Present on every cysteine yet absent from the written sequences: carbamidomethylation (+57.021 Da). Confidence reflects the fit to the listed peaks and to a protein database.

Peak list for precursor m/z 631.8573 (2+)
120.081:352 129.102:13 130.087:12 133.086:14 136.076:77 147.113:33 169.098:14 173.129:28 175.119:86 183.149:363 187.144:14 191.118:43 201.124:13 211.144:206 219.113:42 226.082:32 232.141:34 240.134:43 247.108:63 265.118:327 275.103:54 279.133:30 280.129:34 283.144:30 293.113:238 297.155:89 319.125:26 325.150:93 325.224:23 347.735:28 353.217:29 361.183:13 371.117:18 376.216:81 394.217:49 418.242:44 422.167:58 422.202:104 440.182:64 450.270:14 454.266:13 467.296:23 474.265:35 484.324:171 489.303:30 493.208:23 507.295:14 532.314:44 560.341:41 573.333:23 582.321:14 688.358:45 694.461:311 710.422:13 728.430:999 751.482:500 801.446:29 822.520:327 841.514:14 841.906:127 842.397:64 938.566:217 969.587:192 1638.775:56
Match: (-17.03)-QNVPLPAAITQK (fairly confident, 95%)
Modifications: cyclisation to pyroglutamate on the N-terminus; Precursor mass error: -2.4 ppm; Bonds covered: 8 of 11; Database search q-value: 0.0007; Source protein: Transcription initiation factor IIE subunit beta (At4g20330, A0A178UVI2); Protein positions: 36-47; Observed mass: 1261.700 Da
Peak labels: 147.11 (y(1)) | 376.22 (y(3)) | 489.30 (y(4)) | 560.34 (y(5)) | 728.43 (y(7)) | 841.51 (y(8)) | 938.57 (y(9)) | 226.08 (b(2)) | 325.15 (b(3)) | 422.20 (b(4)) | 129.10 (y(1)-18) | 130.09 (y(1)-17) | 710.42 (y(7)-18) | 297.16 (a(3)) | 240.13 (internal PAA) | 353.22 (internal LPAA) | 450.27 (internal PLPAA) | 454.27 (internal PAAIT) | 582.32 (internal PAAITQ)
Likely also present: EYFAGPLPLVR [z=2] - 175.12 (y(1)) | 293.11 (b(2)) | 440.18 (b(3)) | 484.32 (y(4)) | 694.46 (y(6)) | 751.48 (y(7)) | 822.52 (y(8)) | 969.59 (y(9))

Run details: The sample is from Arabidopsis thaliana. Sample details: strain: Col-0; material: root; treatment: biotin 150 µM, 1 h; extract: streptavidin pull-down of biotinylated proteins. Digestion protease: trypsin. Spectrometer: Q Exactive HF. Multiply charged fragments may be listed at their singly charged m/z, since the data were charge-deconvoluted.